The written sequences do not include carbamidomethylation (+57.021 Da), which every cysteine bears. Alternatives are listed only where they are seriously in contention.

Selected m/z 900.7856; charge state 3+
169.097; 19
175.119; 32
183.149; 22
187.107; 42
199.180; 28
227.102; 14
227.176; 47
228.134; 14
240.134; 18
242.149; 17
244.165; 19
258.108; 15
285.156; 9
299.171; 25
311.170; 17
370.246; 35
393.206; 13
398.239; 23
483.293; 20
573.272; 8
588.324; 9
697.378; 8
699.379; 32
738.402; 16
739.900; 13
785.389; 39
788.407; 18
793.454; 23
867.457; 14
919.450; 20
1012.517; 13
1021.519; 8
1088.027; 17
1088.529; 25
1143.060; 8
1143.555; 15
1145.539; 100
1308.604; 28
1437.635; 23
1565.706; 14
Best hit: AGLGVQPLSQALQEYPEMAELYHR
Probability: 99%
Close rivals: -
PTMs: none; Chemical formula: C120H186N32O37S; Calculated mass: 2699.3377 Da; Precursor mass error: -1.0 ppm; Matched intensity: 53%; Bond coverage: 12 of 23; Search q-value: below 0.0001; Protein: Twin-arginine translocation pathway signal sequence domain protein (SPO1385, Q5LTM8); Residues: 320-343; Neutral mass: 2699.335 Da; Stretches of unproven order: A1-L3, P7-L12, P16-E17, A19-E20, L21-H23
Labelled peaks:
ion	m/z
y1	175.12
internal PE	227.10
internal VQ	228.13
b3	242.15
internal QE	258.11
internal GVQ	285.16
b4	299.17
a5	370.25
b5	398.24
y9(2+)	573.27
y4	588.32
y6	788.41
y7	919.45
y18(2+)	1088.03
y18(2+) 13C	1088.53
y19-H2O(2+)	1143.06
y19-NH3(2+)	1143.56
y9	1145.54
y10	1308.60
y11	1437.64
y12	1565.71

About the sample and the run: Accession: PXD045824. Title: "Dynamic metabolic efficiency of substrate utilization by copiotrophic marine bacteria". The study covers Alteromonas macleodii and Ruegeria pomeroyi DSS-3. Experimental condition: strain: DSS-3; material: cells; medium: acetate. enzyme=trypsin. Data acquired on Orbitrap Fusion.